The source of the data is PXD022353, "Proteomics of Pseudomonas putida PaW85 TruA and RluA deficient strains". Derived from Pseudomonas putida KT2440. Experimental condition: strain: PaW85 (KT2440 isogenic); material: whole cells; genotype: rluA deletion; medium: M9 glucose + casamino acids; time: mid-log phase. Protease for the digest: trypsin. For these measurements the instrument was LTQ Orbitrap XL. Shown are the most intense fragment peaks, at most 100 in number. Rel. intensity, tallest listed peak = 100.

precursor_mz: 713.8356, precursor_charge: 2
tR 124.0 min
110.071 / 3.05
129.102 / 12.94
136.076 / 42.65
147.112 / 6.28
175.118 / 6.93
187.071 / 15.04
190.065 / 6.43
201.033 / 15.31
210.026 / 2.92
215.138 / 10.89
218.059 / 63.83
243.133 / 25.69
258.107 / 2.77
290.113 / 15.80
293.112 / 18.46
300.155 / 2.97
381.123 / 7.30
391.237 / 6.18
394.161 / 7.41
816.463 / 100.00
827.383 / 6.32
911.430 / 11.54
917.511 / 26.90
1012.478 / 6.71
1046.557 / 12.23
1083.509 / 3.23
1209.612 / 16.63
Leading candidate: GC[+57.0215]YETPGGTIMLK (prob. 99%)
PTMs: carbamidomethylation on C2
Calculated mass: 1425.6632 Da
Error: -4.6 ppm
Bonds covered: 6 of 12
Stretches of unproven order: G1-C2, P6-I10, M11-L12
Assignments: 129.102 is y1-18 | 136.076 is immonium Y | 147.112 is y1 | 190.065 is a2 | 215.138 is internal TI | 218.059 is b2 | 293.112 is internal YE | 381.123 is b3 | 391.237 is y3 | 394.161 is internal YET | 816.463 is y8 | 917.511 is y9 | 1046.557 is y10 | 1209.612 is y11